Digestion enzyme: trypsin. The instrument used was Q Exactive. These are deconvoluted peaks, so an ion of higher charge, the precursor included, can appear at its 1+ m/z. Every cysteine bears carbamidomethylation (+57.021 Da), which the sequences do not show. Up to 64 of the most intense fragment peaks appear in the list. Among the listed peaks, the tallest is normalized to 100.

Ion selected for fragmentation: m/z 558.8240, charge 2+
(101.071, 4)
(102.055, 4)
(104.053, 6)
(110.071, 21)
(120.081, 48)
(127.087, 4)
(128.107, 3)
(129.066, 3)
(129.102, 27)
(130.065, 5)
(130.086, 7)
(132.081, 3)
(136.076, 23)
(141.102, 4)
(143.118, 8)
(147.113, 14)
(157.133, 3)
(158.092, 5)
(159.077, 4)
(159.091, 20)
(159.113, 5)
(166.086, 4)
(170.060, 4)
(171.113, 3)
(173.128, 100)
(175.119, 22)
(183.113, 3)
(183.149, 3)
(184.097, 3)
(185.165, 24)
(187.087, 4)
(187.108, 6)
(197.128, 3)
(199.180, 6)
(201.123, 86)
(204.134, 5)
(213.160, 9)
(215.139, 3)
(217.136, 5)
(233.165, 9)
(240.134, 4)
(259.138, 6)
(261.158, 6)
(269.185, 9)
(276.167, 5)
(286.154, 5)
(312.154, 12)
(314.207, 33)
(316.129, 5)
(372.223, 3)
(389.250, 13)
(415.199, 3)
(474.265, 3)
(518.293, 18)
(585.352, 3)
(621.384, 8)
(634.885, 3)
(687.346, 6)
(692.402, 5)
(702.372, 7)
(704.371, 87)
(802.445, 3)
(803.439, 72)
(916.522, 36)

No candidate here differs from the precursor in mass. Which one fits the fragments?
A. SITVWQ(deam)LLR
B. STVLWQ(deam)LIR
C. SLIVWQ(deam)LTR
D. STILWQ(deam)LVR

The peptide is SLIVWQ(deam)LTR (C). Matched b and y ion counts: 3 for A, 1 for B, 9 for C and 1 for D.

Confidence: confident
Peaks accounted for: y1-NH3 158.092; imm. W 159.091; a2 173.128; y1 175.119; b2-H2O 183.113; internal IV-CO 185.165; internal LT-H2O 197.128; b2 201.123; internal IV 213.160; internal LT 215.139; y2-NH3 259.138; y2 276.167; internal VW 286.154; b3 314.207; internal WQ(deam) 316.129; y3-NH3 372.223; y3 389.250; internal VWQ(deam) 415.199; y4 518.293; y5-NH3 687.346; y5 704.371; y6 803.439; y7 916.522